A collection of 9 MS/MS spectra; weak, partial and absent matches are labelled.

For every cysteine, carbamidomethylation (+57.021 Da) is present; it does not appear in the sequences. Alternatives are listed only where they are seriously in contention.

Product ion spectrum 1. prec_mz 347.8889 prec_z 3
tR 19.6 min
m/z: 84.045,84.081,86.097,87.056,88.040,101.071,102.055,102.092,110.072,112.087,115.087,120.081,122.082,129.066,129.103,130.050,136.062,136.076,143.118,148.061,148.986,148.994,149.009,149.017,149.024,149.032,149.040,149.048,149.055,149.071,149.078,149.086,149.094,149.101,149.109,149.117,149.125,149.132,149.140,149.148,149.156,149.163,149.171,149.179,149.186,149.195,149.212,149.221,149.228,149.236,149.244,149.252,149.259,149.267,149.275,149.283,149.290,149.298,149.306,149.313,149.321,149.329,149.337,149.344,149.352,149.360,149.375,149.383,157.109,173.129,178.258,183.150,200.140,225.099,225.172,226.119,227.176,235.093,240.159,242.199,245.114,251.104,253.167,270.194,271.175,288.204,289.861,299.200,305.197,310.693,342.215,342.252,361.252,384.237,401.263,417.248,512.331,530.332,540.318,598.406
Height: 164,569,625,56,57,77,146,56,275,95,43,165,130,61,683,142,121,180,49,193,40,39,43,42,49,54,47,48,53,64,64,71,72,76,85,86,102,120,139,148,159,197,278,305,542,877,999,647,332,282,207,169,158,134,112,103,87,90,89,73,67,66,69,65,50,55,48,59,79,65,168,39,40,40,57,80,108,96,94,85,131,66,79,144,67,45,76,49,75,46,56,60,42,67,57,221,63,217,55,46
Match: RLNKLRLE
Estimated confidence: moderate
Close rivals: LRGGKLLRE, very low
Different peptides fit this precursor.
Measured neutral mass: 1040.645 Da
Annotation (first sequence): Imm-E-H2O at 84.05; Imm-K-NH3 at 84.08; Imm-L/I at 86.10; Imm-N at 87.06; Imm-E at 102.06; Imm-R-NH3 at 112.09; y1-H2O at 130.05; y1 at 148.06; a2 at 242.20; b2-NH3 at 253.17; b2 at 270.19; prec-NH3(3+) at 342.22; b3 at 384.24; y3 at 417.25; b4 at 512.33; y4 at 530.33

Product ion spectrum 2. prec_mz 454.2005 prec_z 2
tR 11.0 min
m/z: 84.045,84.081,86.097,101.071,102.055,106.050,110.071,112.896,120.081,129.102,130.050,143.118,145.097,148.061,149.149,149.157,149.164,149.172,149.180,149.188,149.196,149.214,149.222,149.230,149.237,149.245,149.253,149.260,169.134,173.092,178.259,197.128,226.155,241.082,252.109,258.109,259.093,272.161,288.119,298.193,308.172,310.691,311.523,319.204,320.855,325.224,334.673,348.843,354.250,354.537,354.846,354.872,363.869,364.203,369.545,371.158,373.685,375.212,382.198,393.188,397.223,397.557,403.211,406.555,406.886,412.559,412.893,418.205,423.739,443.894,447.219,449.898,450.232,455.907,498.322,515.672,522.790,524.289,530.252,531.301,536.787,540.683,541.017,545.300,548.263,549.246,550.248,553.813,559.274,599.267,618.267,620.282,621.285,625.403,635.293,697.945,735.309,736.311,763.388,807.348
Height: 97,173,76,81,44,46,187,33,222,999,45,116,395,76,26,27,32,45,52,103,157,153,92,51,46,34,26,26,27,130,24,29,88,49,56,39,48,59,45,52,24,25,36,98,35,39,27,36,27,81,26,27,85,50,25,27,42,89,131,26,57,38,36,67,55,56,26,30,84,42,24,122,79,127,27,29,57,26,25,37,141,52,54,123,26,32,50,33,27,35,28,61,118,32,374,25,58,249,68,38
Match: TADAMNRE
Estimated confidence: high
Close rivals: nothing close
Precursor mass error: -0.1 ppm
Bonds covered: 5 of 7
Taxon: Homo sapiens
Measured neutral mass: 906.386 Da
Order not fixed by the main ion series: T1-A2, N6-R7
Annotation: Imm-E-H2O at 84.05; Imm-E at 102.06; y1-H2O at 130.05; a2 at 145.10; y1 at 148.06; b2 at 173.09; b3 at 288.12; y3 at 418.21; y4 at 549.25; y5 at 620.28; y6 at 735.31

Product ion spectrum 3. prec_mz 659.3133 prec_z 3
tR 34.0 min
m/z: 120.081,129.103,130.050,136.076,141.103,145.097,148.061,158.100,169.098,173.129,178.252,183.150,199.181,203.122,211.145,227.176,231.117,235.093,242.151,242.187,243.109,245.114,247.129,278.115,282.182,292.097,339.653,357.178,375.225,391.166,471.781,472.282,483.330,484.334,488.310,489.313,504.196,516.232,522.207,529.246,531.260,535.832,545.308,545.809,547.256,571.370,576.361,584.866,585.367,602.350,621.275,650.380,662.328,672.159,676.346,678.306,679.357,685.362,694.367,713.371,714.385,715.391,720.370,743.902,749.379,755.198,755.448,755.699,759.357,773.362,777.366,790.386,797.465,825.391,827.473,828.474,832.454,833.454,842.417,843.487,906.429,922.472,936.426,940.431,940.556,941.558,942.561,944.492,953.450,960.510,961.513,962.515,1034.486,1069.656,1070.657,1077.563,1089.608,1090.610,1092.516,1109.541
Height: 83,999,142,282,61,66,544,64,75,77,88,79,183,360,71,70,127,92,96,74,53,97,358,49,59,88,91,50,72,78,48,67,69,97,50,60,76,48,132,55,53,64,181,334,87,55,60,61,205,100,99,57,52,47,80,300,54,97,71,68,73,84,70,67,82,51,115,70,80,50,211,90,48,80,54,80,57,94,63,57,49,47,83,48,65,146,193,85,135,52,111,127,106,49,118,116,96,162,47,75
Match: MVGSM(+15.99)VGVYNGKTFNQVE
Estimated confidence: moderate
Close rivals: M(+15.99)VGSMVGVYNGKTFNQVE, very low
The doubt is over which residue is modified.
Taxon: Homo sapiens
Measured neutral mass: 1974.918 Da
Annotation (first sequence): Imm-F at 120.08; y1-H2O at 130.05; Imm-Y at 136.08; y1 at 148.06; a2 at 203.12; b2 at 231.12; y2 at 247.13; internal-GSM(+15.99) at 292.10; y3-H2O at 357.18; internal-VGSM(+15.99) at 391.17; b5-H2O at 504.20; b5 at 522.21; b6 at 621.28; b8-CH4SO at 713.37; b8-H2O at 759.36; b8 at 777.37; b17-NH3(2+) at 906.43; y8 at 922.47; b9 at 940.43

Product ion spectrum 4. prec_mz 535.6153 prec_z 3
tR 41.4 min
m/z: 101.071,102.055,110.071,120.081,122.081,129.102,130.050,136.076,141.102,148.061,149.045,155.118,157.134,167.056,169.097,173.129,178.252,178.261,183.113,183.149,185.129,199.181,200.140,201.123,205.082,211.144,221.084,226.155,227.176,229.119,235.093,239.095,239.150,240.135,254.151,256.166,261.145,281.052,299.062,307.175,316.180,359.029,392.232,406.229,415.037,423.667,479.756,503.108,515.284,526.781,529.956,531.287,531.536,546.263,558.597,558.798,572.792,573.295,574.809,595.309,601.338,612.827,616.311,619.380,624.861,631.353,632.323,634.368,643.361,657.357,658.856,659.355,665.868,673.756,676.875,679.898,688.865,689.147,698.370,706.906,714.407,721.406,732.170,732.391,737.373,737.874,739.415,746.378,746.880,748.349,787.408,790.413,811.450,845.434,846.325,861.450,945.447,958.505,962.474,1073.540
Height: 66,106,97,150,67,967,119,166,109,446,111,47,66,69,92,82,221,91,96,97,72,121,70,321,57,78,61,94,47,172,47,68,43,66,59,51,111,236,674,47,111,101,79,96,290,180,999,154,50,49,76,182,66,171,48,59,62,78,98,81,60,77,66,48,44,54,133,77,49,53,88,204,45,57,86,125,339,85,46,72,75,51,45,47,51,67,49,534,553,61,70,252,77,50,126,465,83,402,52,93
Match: IDLDSMRNLKASLE
Estimated confidence: very high
Close rivals: nothing close
Precursor mass error: +0.1 ppm
Bonds covered: 7 of 13
Taxon: Homo sapiens
Measured neutral mass: 1603.824 Da
Order not fixed by the main ion series: S5-N8, L9-S12
Annotation: Imm-E at 102.06; y1-H2O at 130.05; y1 at 148.06; a2 at 201.12; b2 at 229.12; y2 at 261.15; y10(2+) at 574.81; y11(2+) at 632.32; y6-NH3 at 643.36; y12(2+) at 688.87; y13-H2O(2+) at 737.37; y13-H2O(2+) M+1 at 737.87; y13(2+) at 746.38; y13(2+) M+1 at 746.88; b8 at 945.45

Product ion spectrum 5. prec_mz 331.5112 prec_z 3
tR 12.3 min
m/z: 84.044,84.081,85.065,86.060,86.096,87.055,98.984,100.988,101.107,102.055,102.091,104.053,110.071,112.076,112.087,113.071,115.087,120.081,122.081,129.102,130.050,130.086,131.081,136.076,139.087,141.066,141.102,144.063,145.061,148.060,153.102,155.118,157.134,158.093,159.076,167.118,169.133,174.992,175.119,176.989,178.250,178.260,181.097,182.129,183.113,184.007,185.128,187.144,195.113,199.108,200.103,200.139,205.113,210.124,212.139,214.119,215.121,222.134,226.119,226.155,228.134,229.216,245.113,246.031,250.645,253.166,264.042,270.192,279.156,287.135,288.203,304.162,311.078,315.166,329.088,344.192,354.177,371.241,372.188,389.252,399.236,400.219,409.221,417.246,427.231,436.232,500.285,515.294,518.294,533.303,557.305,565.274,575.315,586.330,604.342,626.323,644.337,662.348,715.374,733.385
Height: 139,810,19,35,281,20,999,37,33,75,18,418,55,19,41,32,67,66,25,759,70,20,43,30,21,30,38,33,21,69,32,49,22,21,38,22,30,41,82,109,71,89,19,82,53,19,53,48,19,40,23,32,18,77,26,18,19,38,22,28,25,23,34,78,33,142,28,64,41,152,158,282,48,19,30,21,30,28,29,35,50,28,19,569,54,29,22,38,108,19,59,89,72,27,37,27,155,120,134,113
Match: MKASGTLRE
Estimated confidence: very high
Close rivals: nothing close
Precursor mass error: -0.3 ppm
Bonds covered: 7 of 8
Taxon: Homo sapiens
Measured neutral mass: 991.512 Da
Order not fixed by the main ion series: M1-K2
Annotation: Imm-E-H2O at 84.04; Imm-K-NH3 at 84.08; Imm-L/I at 86.10; Imm-K at 101.11; Imm-E at 102.06; Imm-M at 104.05; Imm-R-NH3 at 112.09; y1-H2O at 130.05; y1 at 148.06; y4-H2O(2+) at 250.65; y5-H2O(2+) at 279.16; y2-NH3 at 287.14; y2 at 304.16; internal-KASG at 344.19; internal-TLR at 371.24; y3-H2O at 399.24; y3-NH3 at 400.22; y3 at 417.25; y4-H2O at 500.29; y4 at 518.29; y5-H2O at 557.31; y5 at 575.32; y6-H2O at 644.34; y6 at 662.35; y7-H2O at 715.37; y7 at 733.39

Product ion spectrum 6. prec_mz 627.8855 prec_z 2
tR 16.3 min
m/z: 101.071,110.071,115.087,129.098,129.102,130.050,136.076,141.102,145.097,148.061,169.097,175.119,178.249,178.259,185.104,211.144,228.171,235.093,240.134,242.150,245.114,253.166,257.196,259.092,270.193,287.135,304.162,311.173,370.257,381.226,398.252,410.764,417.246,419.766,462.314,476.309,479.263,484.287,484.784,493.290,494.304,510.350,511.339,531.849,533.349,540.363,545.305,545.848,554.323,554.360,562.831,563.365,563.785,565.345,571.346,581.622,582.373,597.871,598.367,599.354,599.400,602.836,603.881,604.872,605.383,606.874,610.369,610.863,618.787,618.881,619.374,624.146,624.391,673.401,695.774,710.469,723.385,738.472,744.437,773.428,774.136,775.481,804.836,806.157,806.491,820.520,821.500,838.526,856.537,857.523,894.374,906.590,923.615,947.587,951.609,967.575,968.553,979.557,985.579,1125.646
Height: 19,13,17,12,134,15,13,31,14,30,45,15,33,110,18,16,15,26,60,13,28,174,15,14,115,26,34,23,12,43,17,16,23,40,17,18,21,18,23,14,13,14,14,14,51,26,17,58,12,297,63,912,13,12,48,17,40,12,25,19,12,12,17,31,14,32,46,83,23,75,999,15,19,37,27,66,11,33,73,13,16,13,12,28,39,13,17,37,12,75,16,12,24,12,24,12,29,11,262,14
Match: IRQLAKQIRE
Estimated confidence: very high
Close rivals: nothing close
Precursor mass error: -0.3 ppm
Bonds covered: 9 of 9
Taxon: Homo sapiens
Measured neutral mass: 1253.756 Da
Order not fixed by the main ion series: none
Annotation: Imm-Q at 101.07; y1-H2O at 130.05; y1 at 148.06; internal-QL at 242.15; b2-NH3 at 253.17; b2 at 270.19; y2-NH3 at 287.14; y2 at 304.16; a3 at 370.26; b3-NH3 at 381.23; b3 at 398.25; b7-H2O(2+) at 410.76; y3 at 417.25; b7(2+) at 419.77; b8(2+) at 476.31; y8-H2O(2+) at 484.29; y8-NH3(2+) at 484.78; y8(2+) at 493.29; b4-NH3 at 494.30; b4 at 511.34; y4 at 545.31; b9-NH3(2+) at 545.85; b9(2+) at 554.36; y9-NH3(2+) at 562.83; b5-NH3 at 565.35; y9(2+) at 571.35; b5 at 582.37; prec-H2O(2+) at 618.88; prec-NH3(2+) at 619.37; y5 at 673.40; b6 at 710.47; y6 at 744.44; b7-H2O at 820.52; b7-NH3 at 821.50; b7 at 838.53; y7 at 857.52; a8 at 923.62; b8 at 951.61; y8-H2O at 967.58; y8-NH3 at 968.55; y8 at 985.58

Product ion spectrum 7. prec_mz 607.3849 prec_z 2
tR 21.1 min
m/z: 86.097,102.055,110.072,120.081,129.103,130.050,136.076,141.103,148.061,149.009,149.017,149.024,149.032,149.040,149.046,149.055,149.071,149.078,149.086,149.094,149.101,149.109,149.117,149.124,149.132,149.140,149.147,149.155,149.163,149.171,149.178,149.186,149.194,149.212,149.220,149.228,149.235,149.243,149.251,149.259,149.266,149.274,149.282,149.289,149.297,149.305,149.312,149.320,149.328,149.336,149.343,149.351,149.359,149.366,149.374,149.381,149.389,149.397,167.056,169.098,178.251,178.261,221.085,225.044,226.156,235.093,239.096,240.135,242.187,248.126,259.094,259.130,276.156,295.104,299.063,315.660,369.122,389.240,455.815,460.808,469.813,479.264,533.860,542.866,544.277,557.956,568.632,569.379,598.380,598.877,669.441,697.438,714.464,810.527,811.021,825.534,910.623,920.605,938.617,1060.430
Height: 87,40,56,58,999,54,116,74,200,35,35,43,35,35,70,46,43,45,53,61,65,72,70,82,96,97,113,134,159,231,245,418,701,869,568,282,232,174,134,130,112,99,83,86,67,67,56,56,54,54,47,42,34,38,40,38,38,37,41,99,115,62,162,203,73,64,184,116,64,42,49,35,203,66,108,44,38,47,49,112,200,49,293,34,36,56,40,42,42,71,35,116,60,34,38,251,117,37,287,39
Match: LRVLSQKLKE
Estimated confidence: high
Close rivals: nothing close
Precursor mass error: -0.1 ppm
Bonds covered: 5 of 9
Taxon: Homo sapiens
Measured neutral mass: 1212.755 Da
Order not fixed by the main ion series: L1-S5
Annotation: Imm-L/I at 86.10; Imm-E at 102.06; y1-H2O at 130.05; y1 at 148.06; y2-NH3 at 259.13; y2 at 276.16; y3 at 389.24; b8-H2O(2+) at 460.81; b8(2+) at 469.81; b9(2+) at 533.86; b5 at 569.38; prec-H2O(2+) at 598.38; prec-NH3(2+) at 598.88; a6 at 669.44; b6 at 697.44; b7 at 825.53; a8 at 910.62; b8-H2O at 920.61; b8 at 938.62

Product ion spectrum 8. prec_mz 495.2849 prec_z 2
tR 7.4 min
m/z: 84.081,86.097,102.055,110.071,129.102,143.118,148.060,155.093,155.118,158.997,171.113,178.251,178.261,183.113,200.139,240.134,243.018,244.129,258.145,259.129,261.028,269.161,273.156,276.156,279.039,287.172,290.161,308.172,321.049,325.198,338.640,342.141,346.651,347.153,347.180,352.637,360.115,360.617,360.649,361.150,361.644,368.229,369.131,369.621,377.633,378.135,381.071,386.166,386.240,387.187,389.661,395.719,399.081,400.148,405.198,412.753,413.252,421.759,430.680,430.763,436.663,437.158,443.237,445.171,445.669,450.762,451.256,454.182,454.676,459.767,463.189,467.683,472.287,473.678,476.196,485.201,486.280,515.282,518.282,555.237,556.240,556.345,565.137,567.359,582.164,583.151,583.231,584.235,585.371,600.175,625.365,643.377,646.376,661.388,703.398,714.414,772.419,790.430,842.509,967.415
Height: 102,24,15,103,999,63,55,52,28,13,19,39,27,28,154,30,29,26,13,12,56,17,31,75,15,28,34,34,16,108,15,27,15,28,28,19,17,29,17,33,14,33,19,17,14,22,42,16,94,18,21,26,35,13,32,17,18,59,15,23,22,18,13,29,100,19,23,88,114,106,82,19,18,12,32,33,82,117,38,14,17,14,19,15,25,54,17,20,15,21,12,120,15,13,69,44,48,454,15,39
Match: AKSGKLEKE
Estimated confidence: very high
Close rivals: nothing close
Precursor mass error: -0.1 ppm
Bonds covered: 8 of 8
Taxon: Homo sapiens
Measured neutral mass: 988.555 Da
Order not fixed by the main ion series: none
Annotation: Imm-K-NH3 at 84.08; Imm-L/I at 86.10; Imm-E at 102.06; y1 at 148.06; b2-NH3 at 183.11; b2 at 200.14; y2-H2O at 258.15; y2-NH3 at 259.13; b3-H2O at 269.16; internal-KSG at 273.16; y2 at 276.16; b3 at 287.17; internal-SGKL at 386.24; y3-H2O at 387.19; y7(2+) at 395.72; y3 at 405.20; b8-H2O(2+) at 412.75; b8(2+) at 421.76; y8-H2O(2+) at 450.76; y8-NH3(2+) at 451.26; y8(2+) at 459.77; b5 at 472.29; prec-H2O(2+) at 486.28; y4 at 518.28; b6-H2O at 567.36; b6 at 585.37; y5 at 646.38; y6 at 703.40; b7 at 714.41; y7-H2O at 772.42; y7 at 790.43; b8 at 842.51

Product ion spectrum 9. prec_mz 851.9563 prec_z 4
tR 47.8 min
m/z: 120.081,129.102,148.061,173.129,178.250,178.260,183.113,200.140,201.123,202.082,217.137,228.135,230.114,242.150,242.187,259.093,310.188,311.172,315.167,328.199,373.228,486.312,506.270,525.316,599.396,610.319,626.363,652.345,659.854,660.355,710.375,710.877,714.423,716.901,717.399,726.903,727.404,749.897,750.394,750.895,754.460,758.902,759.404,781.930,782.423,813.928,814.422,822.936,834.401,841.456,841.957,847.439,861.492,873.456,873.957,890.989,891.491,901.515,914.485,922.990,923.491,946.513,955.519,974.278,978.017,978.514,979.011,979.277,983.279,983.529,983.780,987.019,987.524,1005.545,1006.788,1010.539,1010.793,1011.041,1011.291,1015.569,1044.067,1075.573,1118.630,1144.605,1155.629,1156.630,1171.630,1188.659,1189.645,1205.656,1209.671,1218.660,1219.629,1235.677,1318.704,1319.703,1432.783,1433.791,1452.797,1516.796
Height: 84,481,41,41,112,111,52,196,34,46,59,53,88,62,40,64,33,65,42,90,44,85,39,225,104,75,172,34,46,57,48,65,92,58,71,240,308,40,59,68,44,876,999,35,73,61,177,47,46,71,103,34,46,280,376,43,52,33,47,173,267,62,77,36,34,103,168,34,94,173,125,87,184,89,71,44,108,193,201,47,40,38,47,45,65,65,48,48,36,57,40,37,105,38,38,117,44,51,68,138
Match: MLKLLDFGSLSNLQVTQPTVGM(+15.99)NFKTPRGPV
Estimated confidence: very high
Close rivals: nothing close
Precursor mass error: -1.0 ppm
Bonds covered: 21 of 30
Taxon: Homo sapiens
Measured neutral mass: 3403.796 Da
Order not fixed by the main ion series: M1-K3, G8-S9, G21-M22, N23-F24, P27-V31
Annotation: Imm-F at 120.08; a2 at 217.14; internal-LSN at 315.17; b3 at 373.23; b4 at 486.31; y14(3+) at 506.27; y5 at 525.32; b5 at 599.40; y11(2+) at 610.32; y6 at 626.36; y12(2+) at 659.85; b12(2+) at 660.36; y13(2+) at 710.38; y13(2+) M+1 at 710.88; b6 at 714.42; b13(2+) at 716.90; b13(2+) M+1 at 717.40; y14-CH4SO(2+) at 726.90; y14-CH4SO(2+) M+1 at 727.40; y14-H2O(2+) at 749.90; y14-NH3(2+) at 750.39; y14-NH3(2+) M+1 at 750.90; y7 at 754.46; y14(2+) at 758.90; y14(2+) M+1 at 759.40; y15-H2O(2+) at 813.93; y15-NH3(2+) at 814.42; y15(2+) at 822.94; y16-CH4SO(2+) at 841.46; y16-CH4SO(2+) M+1 at 841.96; b7 at 861.49; y16(2+) at 873.46; y16(2+) M+1 at 873.96; y17-CH4SO(2+) at 890.99; y17-CH4SO(2+) M+1 at 891.49; y17-NH3(2+) at 914.49; y17(2+) at 922.99; y17(2+) M+1 at 923.49; y18-H2O(2+) at 978.02; y18-NH3(2+) at 978.51; y18-NH3(2+) M+1 at 979.01; y18(2+) at 987.02; y18(2+) M+1 at 987.52; b9 at 1005.55; y9 at 1015.57; b19(2+) at 1044.07; b10 at 1118.63; y10-H2O at 1144.61; y11-CH4SO at 1155.63; y11-CH4SO M+1 at 1156.63; b11 at 1205.66; y11 at 1219.63; y12 at 1318.70; b12 at 1319.70; b13 at 1432.78; b13 M+1 at 1433.79; y14-CH4SO at 1452.80; y14 at 1516.80

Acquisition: This one is from Homo sapiens. The study examines how ACAD10 and ACAD11 metabolize 4-hydroxy fatty acids and how ACAD10 is internally cleaved during maturation. This dataset contains proteomic analysis of HA-tagged ACAD10 pulled down from HepG2 cells, used to map the internal cleavage site of ACAD10 by searching with trypsin or GluC (semi-specific) digestion settings. Sample details: material: cell lysate affinity pull-down; extract: anti-HA pull-down. Proteolysis: Glu-C. Instrument: Orbitrap Fusion Lumos; fragmentation: HCD.